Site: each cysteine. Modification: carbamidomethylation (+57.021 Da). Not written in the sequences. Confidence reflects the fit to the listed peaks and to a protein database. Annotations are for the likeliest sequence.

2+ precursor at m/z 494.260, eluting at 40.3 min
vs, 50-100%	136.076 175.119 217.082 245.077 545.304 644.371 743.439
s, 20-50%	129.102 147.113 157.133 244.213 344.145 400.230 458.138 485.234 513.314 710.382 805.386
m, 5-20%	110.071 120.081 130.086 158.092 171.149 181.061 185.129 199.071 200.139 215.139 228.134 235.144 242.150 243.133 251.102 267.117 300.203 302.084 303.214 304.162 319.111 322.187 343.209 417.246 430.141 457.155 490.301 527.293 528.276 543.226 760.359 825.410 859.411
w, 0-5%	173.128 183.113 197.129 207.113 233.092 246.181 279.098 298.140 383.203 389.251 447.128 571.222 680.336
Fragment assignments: 175.119: y1, 304.162: y2, 417.246: y3, 545.304: y4, 644.371: y5, 743.439: y6, 245.077: b2, 344.145: b3, 158.092: y1-NH3, 527.293: y4-H2O, 528.276: y4-NH3, 217.082: a2, 200.139: VQ-CO internal, 215.139: IE-CO internal, 228.134: VQ internal, 242.150: QI internal, 243.133: IE internal
Peptide: DEVVQIER
Certainty: 99%
Other possibilities: none found
Formula: C41H70N12O16
Calculated monoisotopic mass: 986.5033 Da
Explained intensity: 44%
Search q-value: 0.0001
Residues the ladder does not order: D1-E2

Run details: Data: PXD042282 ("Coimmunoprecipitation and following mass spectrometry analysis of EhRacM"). Species of origin: Entamoeba histolytica HM-1:IMSS. Sample conditions: strain: HM-1:IMSS; material: trophozoites; genotype: empty vector (pEhEx-HA mock); treatment: DSP crosslinking; medium: BIS medium; extract: anti-HA co-immunoprecipitation eluate. The digest was prepared with trypsin. Acquired on Orbitrap Fusion Lumos.